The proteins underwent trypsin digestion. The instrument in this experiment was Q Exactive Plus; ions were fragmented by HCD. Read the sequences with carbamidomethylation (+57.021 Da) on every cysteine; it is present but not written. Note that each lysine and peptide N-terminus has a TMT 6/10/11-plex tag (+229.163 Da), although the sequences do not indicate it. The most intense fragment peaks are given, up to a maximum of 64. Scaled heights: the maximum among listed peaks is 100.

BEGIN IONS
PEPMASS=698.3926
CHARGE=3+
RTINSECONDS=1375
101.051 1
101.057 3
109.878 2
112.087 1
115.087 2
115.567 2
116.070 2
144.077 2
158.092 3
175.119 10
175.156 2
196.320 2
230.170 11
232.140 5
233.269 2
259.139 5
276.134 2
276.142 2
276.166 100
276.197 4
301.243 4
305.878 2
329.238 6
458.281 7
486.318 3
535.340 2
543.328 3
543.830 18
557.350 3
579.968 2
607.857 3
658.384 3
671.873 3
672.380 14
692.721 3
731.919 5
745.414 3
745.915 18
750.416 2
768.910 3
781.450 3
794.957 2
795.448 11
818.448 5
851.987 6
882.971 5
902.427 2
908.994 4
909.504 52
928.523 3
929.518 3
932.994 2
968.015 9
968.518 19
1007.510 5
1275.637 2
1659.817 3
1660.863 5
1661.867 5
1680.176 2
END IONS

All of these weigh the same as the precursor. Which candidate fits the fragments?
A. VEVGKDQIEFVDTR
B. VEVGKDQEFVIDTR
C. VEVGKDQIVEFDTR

B. The number of matched b and y ions is 14 for A, 18 for B and 14 for C.

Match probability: 99%
Peak assignments:
  112.09 imm(R-NH3)
  158.09 y1-NH3
  175.12 y1
  230.17 cleaved tag
  259.14 y2-NH3
  276.17 y2
  301.24 a1
  329.24 b1
  458.28 b2
  486.32 b5^2+
  543.83 b6^2+
  557.35 b3
  607.86 b7^2+
  672.38 b8^2+
  692.72 prec-NH3^3+
  745.92 b9^2+
  750.42 y6
  768.91 y11^2+
  795.45 b10^2+
  818.45 y12^2+
  851.99 b11^2+
  882.97 y13^2+
  909.50 b12^2+
  1007.51 y8